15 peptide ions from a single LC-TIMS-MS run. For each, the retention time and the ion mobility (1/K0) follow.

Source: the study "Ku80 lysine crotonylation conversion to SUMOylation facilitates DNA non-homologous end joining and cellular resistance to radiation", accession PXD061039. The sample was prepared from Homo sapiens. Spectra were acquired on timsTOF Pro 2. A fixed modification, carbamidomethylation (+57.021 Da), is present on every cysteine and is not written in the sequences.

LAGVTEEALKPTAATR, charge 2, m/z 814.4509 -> 1/K0 1.108, RT 21.9 min
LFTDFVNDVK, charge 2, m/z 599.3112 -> 1/K0 0.955, RT 51.5 min
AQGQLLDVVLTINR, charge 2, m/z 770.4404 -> 1/K0 1.060, RT 66.9 min
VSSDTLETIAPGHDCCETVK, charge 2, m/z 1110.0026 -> 1/K0 1.242, RT 26.2 min
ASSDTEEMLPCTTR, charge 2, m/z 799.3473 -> 1/K0 1.033, RT 20.6 min
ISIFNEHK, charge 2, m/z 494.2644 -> 1/K0 0.857, RT 13.0 min
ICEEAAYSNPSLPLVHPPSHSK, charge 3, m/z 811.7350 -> 1/K0 0.980, RT 32.5 min
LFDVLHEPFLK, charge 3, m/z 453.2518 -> 1/K0 0.834, RT 61.6 min
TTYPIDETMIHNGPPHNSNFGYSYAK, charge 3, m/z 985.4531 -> 1/K0 1.106, RT 39.6 min
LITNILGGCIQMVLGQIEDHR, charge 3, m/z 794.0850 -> 1/K0 1.031, RT 85.0 min
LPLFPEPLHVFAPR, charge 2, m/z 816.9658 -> 1/K0 1.099, RT 69.8 min
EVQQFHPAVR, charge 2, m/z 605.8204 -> 1/K0 0.926, RT 8.7 min
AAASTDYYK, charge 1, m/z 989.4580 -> 1/K0 1.101, RT 6.0 min
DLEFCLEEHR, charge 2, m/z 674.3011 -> 1/K0 0.972, RT 33.0 min
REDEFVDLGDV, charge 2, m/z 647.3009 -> 1/K0 0.946, RT 49.0 min